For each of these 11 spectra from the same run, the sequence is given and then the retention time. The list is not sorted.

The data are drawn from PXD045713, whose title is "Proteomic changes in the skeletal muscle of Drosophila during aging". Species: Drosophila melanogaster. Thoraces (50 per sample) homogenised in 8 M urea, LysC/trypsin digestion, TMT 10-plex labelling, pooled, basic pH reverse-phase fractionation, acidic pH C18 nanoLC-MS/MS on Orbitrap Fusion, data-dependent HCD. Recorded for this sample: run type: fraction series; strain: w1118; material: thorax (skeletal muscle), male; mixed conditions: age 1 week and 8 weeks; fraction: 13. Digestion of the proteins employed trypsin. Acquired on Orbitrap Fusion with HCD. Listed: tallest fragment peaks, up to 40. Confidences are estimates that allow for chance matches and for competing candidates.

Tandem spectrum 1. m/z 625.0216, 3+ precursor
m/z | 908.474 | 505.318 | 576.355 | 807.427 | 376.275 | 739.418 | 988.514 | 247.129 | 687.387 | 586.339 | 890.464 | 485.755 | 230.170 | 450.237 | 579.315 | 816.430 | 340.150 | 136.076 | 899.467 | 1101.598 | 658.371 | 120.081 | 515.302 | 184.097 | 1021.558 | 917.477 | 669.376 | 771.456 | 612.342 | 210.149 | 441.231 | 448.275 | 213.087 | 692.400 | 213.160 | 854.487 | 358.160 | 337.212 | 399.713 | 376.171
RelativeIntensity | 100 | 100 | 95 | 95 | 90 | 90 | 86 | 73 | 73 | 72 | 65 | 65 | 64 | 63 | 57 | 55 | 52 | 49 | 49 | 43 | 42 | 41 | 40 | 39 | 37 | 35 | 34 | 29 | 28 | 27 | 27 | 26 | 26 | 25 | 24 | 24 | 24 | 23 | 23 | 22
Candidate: [+229.1629]-FAMLDTLIYAEK[+229.1629] (high)
Identified fragments: y1 376.275; y2 505.318; y3 576.355; y4 739.418; b2 448.275; b3 579.315; b4 692.400; b5 807.427; b6 908.474; b7 1021.558; b6-H2O 890.464; imm. F 120.081; imm. Y 136.076; cleaved tag 230.170
Retention time: 136.6 min

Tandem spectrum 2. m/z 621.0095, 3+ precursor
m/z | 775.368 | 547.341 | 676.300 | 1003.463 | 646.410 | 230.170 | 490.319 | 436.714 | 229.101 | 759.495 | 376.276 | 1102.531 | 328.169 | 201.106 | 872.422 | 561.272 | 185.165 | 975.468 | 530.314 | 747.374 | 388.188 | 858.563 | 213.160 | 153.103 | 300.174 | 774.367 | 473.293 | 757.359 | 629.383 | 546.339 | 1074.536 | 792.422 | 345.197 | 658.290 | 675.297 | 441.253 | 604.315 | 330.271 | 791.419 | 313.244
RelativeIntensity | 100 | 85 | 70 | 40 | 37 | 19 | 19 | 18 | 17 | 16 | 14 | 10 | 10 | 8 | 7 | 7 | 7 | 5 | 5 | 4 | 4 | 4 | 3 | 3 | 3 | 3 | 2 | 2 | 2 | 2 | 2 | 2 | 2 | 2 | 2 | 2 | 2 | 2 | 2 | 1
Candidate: [+229.1629]-DTDDVPMVLVGNK[+229.1629] (high)
Identified fragments: y1 376.276; y2 490.319; y3 547.341; y4 646.410; y5 759.495; y6 858.563; b1 345.197; b3 561.272; b4 676.300; b5 775.368; b6 872.422; b7 1003.463; b8 1102.531; y2-NH3 473.293; y3-NH3 530.314; y4-NH3 629.383; b4-H2O 658.290; b5-H2O 757.359; a5 747.374; a7 975.468; a8 1074.536; internal VL-CO 185.165; internal PM-CO 201.106; internal VL 213.160; internal PM 229.101; internal VPM 328.169; internal PMVL 441.253; cleaved tag 230.170
Retention time: 87.3 min

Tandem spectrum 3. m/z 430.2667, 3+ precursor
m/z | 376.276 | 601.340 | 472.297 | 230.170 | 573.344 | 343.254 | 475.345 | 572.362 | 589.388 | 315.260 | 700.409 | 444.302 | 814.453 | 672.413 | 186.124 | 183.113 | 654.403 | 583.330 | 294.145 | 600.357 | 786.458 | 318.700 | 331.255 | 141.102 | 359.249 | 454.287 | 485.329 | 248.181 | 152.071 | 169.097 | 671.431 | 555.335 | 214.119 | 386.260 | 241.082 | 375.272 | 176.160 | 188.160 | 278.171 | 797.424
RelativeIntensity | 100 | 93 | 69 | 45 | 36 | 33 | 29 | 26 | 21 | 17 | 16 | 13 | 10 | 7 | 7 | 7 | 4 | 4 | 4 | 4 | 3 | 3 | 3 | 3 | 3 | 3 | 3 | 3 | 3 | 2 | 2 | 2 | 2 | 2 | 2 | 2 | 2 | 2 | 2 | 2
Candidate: [+229.1629]-IEEVNVK[+229.1629] (high)
Identified fragments: y1 376.276; y2 475.345; y3 589.388; b1 343.254; b2 472.297; b3 601.340; b4 700.409; b5 814.453; y1-NH3 359.249; y3-NH3 572.362; y4-NH3 671.431; b2-H2O 454.287; b3-H2O 583.330; b5-NH3 797.424; a1 315.260; a2 444.302; a3 573.344; a4 672.413; a5 786.458; internal VN-CO 186.124; internal VN 214.119; cleaved tag 230.170
Retention time: 49.5 min

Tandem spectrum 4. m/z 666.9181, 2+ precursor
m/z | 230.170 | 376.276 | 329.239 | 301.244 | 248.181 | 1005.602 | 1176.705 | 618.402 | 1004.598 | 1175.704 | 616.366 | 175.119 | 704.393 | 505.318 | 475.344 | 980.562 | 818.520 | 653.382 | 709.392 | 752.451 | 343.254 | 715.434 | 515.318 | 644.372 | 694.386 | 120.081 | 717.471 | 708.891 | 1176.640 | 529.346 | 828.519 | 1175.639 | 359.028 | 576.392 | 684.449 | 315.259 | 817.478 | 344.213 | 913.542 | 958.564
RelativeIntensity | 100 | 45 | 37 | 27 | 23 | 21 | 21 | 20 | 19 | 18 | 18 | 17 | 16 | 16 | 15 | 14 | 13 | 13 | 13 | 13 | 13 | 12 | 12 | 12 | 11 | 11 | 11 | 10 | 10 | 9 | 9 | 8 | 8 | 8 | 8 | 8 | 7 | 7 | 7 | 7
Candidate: [+229.1629]-VWTVLEK[+229.1629] (high)
Identified fragments: y1 376.276; y2 505.318; y3 618.402; y4 717.471; y5 818.520; y6 1004.598; b1 329.239; b2 515.318; b3 616.366; b4 715.434; b5 828.519; a1 301.244; cleaved tag 230.170; y6 13C 1005.602
Retention time: 96.3 min

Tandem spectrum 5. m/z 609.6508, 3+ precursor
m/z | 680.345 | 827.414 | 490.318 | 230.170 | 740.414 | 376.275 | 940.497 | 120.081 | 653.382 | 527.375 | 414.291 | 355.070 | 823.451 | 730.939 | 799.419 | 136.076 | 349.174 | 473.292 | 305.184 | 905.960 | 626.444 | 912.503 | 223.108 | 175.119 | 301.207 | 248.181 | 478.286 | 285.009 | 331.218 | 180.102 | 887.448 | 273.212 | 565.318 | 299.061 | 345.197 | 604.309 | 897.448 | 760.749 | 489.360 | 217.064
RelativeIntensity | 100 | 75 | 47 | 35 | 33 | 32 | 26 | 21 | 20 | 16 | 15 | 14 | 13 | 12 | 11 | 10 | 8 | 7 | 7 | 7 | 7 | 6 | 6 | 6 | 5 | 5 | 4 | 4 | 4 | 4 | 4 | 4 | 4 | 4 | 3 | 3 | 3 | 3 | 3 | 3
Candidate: [+229.1629]-TFSDFLM[+15.9949]SYNK[+229.1629] (high)
Identified fragments: y1 376.275; y2 490.318; y3 653.382; y4 740.414; y5 887.448; b1 331.218; b2 478.286; b3 565.318; b4 680.345; b5 827.414; b6 940.497; y2-NH3 473.292; y5-CH4SO 823.451; a5 799.419; a6 912.503; imm. F 120.081; imm. Y 136.076; cleaved tag 230.170
Retention time: 99.4 min

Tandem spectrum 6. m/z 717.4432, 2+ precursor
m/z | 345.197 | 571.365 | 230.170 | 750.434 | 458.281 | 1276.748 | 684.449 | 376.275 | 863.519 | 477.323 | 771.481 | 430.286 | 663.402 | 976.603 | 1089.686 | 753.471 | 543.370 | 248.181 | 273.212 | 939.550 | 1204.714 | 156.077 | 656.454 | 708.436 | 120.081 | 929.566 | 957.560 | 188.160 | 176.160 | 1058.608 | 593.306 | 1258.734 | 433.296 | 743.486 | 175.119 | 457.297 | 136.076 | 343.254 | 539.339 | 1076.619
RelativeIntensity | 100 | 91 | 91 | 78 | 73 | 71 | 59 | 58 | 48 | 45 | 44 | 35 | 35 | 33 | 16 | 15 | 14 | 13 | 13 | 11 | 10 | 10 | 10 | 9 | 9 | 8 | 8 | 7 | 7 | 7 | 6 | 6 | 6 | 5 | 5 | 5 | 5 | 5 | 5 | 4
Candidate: [+229.1629]-DILLSWTK[+229.1629] (high)
Identified fragments: y1 376.275; y2 477.323; y3 663.402; y4 750.434; y5 863.519; y6 976.603; y7 1089.686; b1 345.197; b2 458.281; b3 571.365; b4 684.449; b5 771.481; b6 957.560; b7 1058.608; b5-H2O 753.471; b6-H2O 939.550; a2 430.286; a3 543.370; a4 656.454; a5 743.486; a6 929.566; precursor-H2O++ 708.436; cleaved tag 230.170
Retention time: 106.3 min

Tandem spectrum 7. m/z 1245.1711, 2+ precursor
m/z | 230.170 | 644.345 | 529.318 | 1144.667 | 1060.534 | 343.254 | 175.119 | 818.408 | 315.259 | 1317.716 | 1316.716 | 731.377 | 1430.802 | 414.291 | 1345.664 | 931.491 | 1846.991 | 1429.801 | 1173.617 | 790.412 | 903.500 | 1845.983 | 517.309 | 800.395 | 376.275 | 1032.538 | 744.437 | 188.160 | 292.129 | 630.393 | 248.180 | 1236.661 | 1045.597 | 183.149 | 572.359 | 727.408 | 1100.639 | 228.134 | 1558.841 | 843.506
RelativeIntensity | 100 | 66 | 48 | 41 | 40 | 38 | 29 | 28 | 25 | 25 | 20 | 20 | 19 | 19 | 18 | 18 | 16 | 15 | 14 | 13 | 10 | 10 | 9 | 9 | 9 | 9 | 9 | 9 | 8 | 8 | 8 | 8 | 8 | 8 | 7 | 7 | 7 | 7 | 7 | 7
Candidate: [+229.1629]-LADDSSLEIGDVTTVNLTQLR (high)
Identified fragments: y1 175.119; y4 517.309; y5 630.393; y6 744.437; y7 843.506; y9 1045.597; y10 1144.667; y12 1316.716; y13 1429.801; y14 1558.841; y17 1845.983; b1 343.254; b2 414.291; b3 529.318; b4 644.345; b5 731.377; b6 818.408; b7 931.491; b8 1060.534; b9 1173.617; b11 1345.664; y6-NH3 727.408; b6-H2O 800.395; a1 315.259; a6 790.412; a7 903.500; a8 1032.538; precursor-NH3++ 1236.661; internal NL 228.134; cleaved tag 230.170; y12 13C 1317.716; y13 13C 1430.802; y17 13C 1846.991
Retention time: 111.5 min

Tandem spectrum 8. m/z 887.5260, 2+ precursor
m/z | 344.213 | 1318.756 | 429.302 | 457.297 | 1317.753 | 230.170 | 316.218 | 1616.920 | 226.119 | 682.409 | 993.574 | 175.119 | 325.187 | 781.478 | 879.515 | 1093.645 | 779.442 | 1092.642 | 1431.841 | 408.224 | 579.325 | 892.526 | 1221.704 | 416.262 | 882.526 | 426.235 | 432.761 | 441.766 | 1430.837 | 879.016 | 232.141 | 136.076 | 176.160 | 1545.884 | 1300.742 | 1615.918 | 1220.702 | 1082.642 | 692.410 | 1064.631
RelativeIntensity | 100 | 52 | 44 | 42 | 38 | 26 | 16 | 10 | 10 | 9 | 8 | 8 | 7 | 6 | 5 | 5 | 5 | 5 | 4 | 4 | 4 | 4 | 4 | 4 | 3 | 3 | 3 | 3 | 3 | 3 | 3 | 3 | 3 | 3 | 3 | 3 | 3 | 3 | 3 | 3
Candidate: [+229.1629]-NIPQVTLSLYALGR (high)
Identified fragments: y1 175.119; y2 232.141; y4 416.262; y5 579.325; y6 692.410; y7 779.442; y8 892.526; y9 993.574; y10 1092.642; y11 1220.702; y12 1317.753; y13 1430.837; b1 344.213; b2 457.297; b4 682.409; b5 781.478; b6 882.526; b8 1082.642; b8-H2O 1064.631; a1 316.218; a2 429.302; precursor-NH3++ 879.016; internal PQ 226.119; internal PQV 325.187; internal PQVT 426.235; imm. Y 136.076; cleaved tag 230.170; precursor-NH3++ 13C 879.515; y10 13C 1093.645; y11 13C 1221.704; y12 13C 1318.756; y13 13C 1431.841
Retention time: 114.3 min

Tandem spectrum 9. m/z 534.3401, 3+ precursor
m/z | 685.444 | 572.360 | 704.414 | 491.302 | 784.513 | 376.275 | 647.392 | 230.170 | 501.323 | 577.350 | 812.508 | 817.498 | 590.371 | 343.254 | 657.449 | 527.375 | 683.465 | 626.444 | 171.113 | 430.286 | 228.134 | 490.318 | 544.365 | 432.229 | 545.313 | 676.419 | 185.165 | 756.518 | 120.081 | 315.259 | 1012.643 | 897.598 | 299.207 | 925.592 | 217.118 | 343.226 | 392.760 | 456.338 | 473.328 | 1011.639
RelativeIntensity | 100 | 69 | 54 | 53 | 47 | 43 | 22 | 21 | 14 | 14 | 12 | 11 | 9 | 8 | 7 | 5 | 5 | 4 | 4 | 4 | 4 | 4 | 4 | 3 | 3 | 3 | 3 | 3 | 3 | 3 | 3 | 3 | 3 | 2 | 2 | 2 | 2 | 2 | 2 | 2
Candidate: [+229.1629]-ILAVGELVSNK[+229.1629] (high)
Identified fragments: y1 376.275; y2 490.318; y3 577.350; y4 676.419; b1 343.254; b2 456.338; b3 527.375; b4 626.444; b5 683.465; b6 812.508; b7 925.592; a1 315.259; a6 784.513; a7 897.598; cleaved tag 230.170
Retention time: 104.9 min

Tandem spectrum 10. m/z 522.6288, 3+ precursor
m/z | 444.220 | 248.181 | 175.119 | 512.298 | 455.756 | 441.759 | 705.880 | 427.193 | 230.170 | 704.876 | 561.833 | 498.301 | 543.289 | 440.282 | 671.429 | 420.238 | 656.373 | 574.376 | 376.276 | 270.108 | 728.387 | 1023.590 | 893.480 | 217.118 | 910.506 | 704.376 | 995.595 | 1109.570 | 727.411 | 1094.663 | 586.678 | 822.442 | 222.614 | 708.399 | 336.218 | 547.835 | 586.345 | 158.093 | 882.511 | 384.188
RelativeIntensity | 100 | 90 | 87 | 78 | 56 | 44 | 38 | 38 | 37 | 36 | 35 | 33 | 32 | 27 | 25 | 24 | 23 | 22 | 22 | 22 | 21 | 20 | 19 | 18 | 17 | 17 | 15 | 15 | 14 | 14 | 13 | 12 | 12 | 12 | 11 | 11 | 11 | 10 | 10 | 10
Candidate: [+229.1629]-ARPNGNALVPGDR (high)
Identified fragments: y1 175.119; y4 444.220; y4++ 222.614; y5 543.289; y6 656.373; y7 727.411; y11 1109.570; b6++ 420.238; b7 910.506; b7++ 455.756; b8 1023.590; b8++ 512.298; b9++ 561.833; y1-NH3 158.093; y4-NH3 427.193; b2-NH3 440.282; b5-NH3 708.399; b6-NH3 822.442; b7-NH3 893.480; a7 882.511; a8 995.595; internal PGD 270.108; cleaved tag 230.170
Retention time: 30.0 min

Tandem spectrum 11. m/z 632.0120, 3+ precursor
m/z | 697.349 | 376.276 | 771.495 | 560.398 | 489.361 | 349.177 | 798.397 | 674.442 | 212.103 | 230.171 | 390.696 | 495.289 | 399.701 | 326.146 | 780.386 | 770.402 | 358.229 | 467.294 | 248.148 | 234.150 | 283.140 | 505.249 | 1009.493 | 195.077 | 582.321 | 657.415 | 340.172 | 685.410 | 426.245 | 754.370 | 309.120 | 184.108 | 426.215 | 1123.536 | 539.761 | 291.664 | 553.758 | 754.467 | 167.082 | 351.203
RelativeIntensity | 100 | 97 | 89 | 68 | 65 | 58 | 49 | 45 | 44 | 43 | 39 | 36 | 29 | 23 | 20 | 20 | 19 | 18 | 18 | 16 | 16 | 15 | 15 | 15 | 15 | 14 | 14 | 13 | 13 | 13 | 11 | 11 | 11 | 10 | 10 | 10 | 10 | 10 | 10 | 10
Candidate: [+229.1629]-AGHSDTPNNPNALK[+229.1629] (high)
Identified fragments: y1 376.276; y2 489.361; y3 560.398; y4 674.442; y5 771.495; b2 358.229; b3 495.289; b3++ 248.148; b4 582.321; b4++ 291.664; b5 697.349; b5++ 349.177; b6 798.397; b6++ 399.701; b8 1009.493; b8++ 505.249; b9 1123.536; y4-NH3 657.415; y5-NH3 754.467; b5-H2O++ 340.172; b6-H2O 780.386; b6-H2O++ 390.696; b9-NH3++ 553.758; a3 467.294; a6 770.402; internal PN-CO 184.108; internal PN 212.103; internal PNA 283.140; internal PNN 326.146; cleaved tag 230.171
Retention time: 30.0 min